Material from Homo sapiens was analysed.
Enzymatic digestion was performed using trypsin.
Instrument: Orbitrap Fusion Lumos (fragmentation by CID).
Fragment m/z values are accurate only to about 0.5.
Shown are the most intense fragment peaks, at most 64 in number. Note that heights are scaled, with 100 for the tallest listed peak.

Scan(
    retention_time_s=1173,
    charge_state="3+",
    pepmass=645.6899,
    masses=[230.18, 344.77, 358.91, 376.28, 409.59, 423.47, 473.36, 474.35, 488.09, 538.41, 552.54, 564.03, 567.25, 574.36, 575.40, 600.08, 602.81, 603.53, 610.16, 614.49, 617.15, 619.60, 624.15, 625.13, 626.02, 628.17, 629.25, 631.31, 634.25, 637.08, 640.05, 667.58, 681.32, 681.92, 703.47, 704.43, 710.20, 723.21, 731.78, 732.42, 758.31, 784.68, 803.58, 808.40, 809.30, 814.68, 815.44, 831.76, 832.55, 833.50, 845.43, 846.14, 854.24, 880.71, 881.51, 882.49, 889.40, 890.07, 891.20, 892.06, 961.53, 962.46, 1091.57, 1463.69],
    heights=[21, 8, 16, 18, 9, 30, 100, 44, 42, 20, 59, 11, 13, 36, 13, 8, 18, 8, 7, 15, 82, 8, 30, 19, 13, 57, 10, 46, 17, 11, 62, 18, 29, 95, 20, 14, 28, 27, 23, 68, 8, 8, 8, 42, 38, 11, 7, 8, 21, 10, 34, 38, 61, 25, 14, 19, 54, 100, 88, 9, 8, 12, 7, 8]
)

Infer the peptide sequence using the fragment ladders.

Precursor (3+) at m/z 645.6899: neutral mass 1934.048 Da.

y ions read from the C-terminal end; the starting point is water plus a proton (19.018):
y1 376.28: +357.26 = K(+229.16)
y2 473.36: +97.08 = P
y3 574.36: +101.00 = T
y4 703.47: +129.11 = E
y5 832.55: +129.08 = E
y6 961.53: +128.98 = E
Delta mass, final y ion to intact peptide (MH+): 973.53 = a stretch of undetermined residues

From these steps alone: <973.53>EEETPK[TMT6plex].

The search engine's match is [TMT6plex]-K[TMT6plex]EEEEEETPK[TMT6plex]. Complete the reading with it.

973.53 Da is [TMT6plex]-K[TMT6plex]EEE, whose residues add up to 973.549.
Its calculated mass is 1934.045 Da, and the precursor gives 1934.048.

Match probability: 99%
Interpreted peaks:
mz,ion
376.28,y1
473.36,y2
574.36,y3
703.47,y4
832.55,y5
961.53,y6
610.16,y8 2+
358.91,b2 2+
845.43,b3
423.47,b3 2+
488.09,b4 2+
552.54,b5 2+
617.15,b6 2+
681.32,b7 2+
731.78,b8 2+
640.05,precursor-H2O 3+
474.35,y2 isotope
575.40,y3 isotope
833.50,y5 isotope